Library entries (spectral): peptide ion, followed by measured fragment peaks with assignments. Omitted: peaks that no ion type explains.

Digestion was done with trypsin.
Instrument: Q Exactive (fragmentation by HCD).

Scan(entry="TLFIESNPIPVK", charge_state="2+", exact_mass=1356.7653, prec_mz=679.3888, mz=[120.081, 129.102, 130.087, 147.113, 187.144, 197.128, 215.139, 233.165, 261.159, 343.234, 362.205, 553.372, 628.871, 883.484, 996.566, 1143.633], I=[509, 145, 99, 152, 999, 67, 578, 229, 73, 599, 125, 119, 79, 180, 143, 151], label=["immonium F", "y1-H2O", "y1-NH3", "y1", "a2", "b2-H2O", "b2", "int. LF-CO", "int. LF", "y3", "b3", "y5", "y11++", "y8", "y9", "y10"])
How sure: very strong, 99%

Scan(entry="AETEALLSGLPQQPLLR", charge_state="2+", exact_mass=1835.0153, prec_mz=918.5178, mz=[175.120, 201.087, 284.124, 302.135, 354.179, 615.307, 851.513, 1021.615, 1108.651, 1221.729], I=[130, 219, 117, 270, 151, 178, 994, 430, 999, 459], label=["y1", "b2", "b3-H2O", "b3", "int. PQQ", "b6", "y7", "y9", "y10", "y11"])
How sure: very strong, 99%

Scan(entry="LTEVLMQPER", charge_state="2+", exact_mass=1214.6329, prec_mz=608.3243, mz=[84.045, 86.097, 101.071, 102.055, 112.087, 175.119, 187.144, 197.129, 215.139, 326.169, 344.182, 384.188, 401.213, 443.249, 529.274, 660.314, 773.402, 872.458, 1001.507], I=[145, 999, 122, 203, 62, 255, 200, 216, 140, 112, 44, 89, 167, 37, 53, 219, 234, 102, 139], label=["immonium E-H2O", "immonium L/I", "immonium Q", "immonium E", "immonium R-NH3", "y1", "a2", "b2-H2O", "b2", "b3-H2O", "b3", "y3-NH3", "y3", "b4", "y4", "y5", "y6", "y7", "y8"])
How sure: very strong, 99%

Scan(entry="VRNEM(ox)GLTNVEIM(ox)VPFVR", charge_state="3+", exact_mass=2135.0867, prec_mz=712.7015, mz=[169.133, 175.119, 197.129, 201.123, 215.138, 216.098, 229.118, 239.151, 245.128, 261.126, 450.223, 459.228, 501.283, 516.246, 518.309, 565.785, 617.379, 646.301, 700.413, 703.320, 764.422, 788.406, 813.497, 816.402, 877.497, 899.449, 917.452, 942.544, 988.524, 1006.538, 1031.497, 1041.610, 1130.569, 1195.604, 1259.600], I=[142, 565, 218, 189, 148, 166, 195, 114, 115, 113, 170, 196, 243, 108, 999, 201, 332, 148, 421, 251, 374, 105, 491, 295, 324, 144, 149, 615, 111, 322, 336, 147, 108, 172, 190], label=["int. VP-CO", "y1", "int. VP", "int. VE-CO", "int. LT", "int. TN", "int. VE", "b2-NH3", "int. PF", "int. IM(ox)", "b8-H2O++", "b8++", "y4-NH3", "b9++", "y4", "b10++", "y5", "b5", "y6-CH4SO", "b6", "y6", "a7", "y7-CH4SO", "b7", "y7", "b8-H2O", "b8", "y8-CH4SO", "y8-H2O", "y8", "b9", "y9-CH4SO", "b10", "b11-CH4SO", "b11"])
How sure: very strong, 99%

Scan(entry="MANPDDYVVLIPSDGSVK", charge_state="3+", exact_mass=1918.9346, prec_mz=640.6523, mz=[136.076, 147.113, 175.090, 187.108, 203.084, 246.181, 300.120, 317.127, 328.115, 345.178, 357.140, 390.235, 444.173, 491.179, 505.265, 543.242, 592.293, 671.340, 689.347, 790.281, 802.426, 807.294, 889.344, 906.362, 915.518, 1005.434, 1014.586], I=[76, 48, 48, 75, 42, 42, 48, 42, 137, 169, 39, 142, 110, 73, 80, 52, 141, 73, 999, 66, 139, 162, 68, 187, 79, 82, 48], label=["immonium Y", "y1", "a2", "y4-NH3++", "b2", "y2", "int. PSD", "b3", "int. PDD", "y7++", "int. PSDG", "y4", "int. PSDGS", "int. PDDY", "y5", "int. PSDGSV", "y6", "y7-H2O", "y7", "b7-NH3", "y8", "b7", "b8-NH3", "b8", "y9", "b9", "y10"])
How sure: very strong, 99%